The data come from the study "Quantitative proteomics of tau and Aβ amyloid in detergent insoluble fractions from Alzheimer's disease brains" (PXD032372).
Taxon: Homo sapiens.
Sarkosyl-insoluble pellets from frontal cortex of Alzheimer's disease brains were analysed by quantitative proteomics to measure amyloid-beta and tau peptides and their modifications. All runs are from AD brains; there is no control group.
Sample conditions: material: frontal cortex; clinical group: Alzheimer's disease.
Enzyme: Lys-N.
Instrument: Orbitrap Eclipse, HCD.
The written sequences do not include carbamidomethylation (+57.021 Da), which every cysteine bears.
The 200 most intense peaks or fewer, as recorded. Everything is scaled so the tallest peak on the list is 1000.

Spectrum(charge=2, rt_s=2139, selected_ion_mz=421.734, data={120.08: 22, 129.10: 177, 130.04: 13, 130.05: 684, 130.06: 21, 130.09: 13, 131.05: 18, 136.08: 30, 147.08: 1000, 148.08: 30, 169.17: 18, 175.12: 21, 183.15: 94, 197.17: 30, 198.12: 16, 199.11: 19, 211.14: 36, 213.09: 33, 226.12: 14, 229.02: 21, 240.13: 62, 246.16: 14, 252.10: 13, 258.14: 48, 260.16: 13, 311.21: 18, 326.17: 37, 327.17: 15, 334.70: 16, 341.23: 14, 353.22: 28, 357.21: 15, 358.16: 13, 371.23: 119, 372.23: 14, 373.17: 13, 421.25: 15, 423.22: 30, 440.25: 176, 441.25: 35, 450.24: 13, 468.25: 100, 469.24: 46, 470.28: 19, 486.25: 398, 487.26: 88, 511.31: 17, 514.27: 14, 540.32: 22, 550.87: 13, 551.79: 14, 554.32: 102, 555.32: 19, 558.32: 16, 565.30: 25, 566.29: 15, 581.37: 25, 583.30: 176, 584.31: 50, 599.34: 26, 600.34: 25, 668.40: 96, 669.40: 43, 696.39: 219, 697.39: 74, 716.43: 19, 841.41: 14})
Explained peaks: {"130.05": "y1-NH3", "131.05": "y1-NH3 isotope", "147.08": "y1", "148.08": "y1 isotope", "183.15": "internal-PI-CO", "211.14": "internal-PI", "213.09": "internal-DP", "240.13": "b2-H2O", "258.14": "b2", "260.16": "y2", "326.17": "internal-LDP", "353.22": "b3-H2O", "357.21": "y3", "358.16": "internal-ELD", "371.23": "b3", "372.23": "b3 isotope", "486.25": "b4", "487.26": "b4 isotope", "565.30": "b5-H2O", "566.29": "b5-NH3", "583.30": "b5", "584.31": "b5 isotope", "668.40": "a6", "669.40": "a6 isotope", "696.39": "b6", "697.39": "b6 isotope"}
Hits:
#1 KELDPIQ [0.99]
Mods: none | Molecular formula: C37H63N9O13 | Monoisotopic mass: 841.4545 Da | Share of listed intensity explained: 73% | Bonds covered: 5 of 6 | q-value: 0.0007 | Protein: ATP synthase peripheral stalk subunit F6, mitochondrial (ATP5PF, P18859) | Protein's organism: Homo sapiens | Observed mass: 841.453 Da | Stretches of unproven order: K1-E2